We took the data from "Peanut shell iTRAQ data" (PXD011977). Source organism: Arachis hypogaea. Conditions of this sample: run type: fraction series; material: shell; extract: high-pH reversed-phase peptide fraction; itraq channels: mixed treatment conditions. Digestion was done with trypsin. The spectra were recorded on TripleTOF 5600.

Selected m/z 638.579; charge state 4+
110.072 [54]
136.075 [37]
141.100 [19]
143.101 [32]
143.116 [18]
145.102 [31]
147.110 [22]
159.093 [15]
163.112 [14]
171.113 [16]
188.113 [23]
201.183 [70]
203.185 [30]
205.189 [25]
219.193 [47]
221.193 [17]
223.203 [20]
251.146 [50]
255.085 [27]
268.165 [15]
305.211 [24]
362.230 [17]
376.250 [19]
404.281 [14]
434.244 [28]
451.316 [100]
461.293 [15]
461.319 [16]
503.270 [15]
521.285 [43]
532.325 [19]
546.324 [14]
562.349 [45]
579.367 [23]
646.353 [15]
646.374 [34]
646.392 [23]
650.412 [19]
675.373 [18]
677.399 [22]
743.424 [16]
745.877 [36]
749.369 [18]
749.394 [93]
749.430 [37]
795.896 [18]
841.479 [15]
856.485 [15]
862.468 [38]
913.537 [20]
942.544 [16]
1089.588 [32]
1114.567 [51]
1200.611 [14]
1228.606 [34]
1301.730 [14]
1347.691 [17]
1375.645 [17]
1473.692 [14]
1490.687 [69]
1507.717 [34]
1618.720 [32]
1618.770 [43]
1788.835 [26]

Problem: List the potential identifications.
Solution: (itraq8)-ESIDLHDNFDQIGLAQK(itraq8) 99%

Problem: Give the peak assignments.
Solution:
451.316 y1 +K(itraq8)
579.367 y2 +Q
650.412 y3 +A
434.244 b1 +(itraq8)-E
521.285 b2 +S
749.394 b4 +ID
862.468 b5 +L
1114.567 b7 +HD
1228.606 b8 +N
1375.645 b9 +F
1490.687 b10 +D
745.877 b10^2+
1618.770 b11 +Q
1788.835 b13 +IG
562.349 y2-NH3
503.270 b2-H2O
1473.692 b10-NH3
1200.611 a8
1347.691 a9
143.116 int IG-CO
171.113 int IG
251.146 int LH
110.072 immonium H
305.211 intact tag

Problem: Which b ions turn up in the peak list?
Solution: b1, b2, b4, b5, b7, b8, b9, b10, b11 and b13.

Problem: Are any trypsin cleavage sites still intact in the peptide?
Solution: Missed cleavages: none.

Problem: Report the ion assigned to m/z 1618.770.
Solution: At m/z 1618.770 the ion is b11, which denotes the first 11 residues (ESIDLHDNFDQ), charge 1+.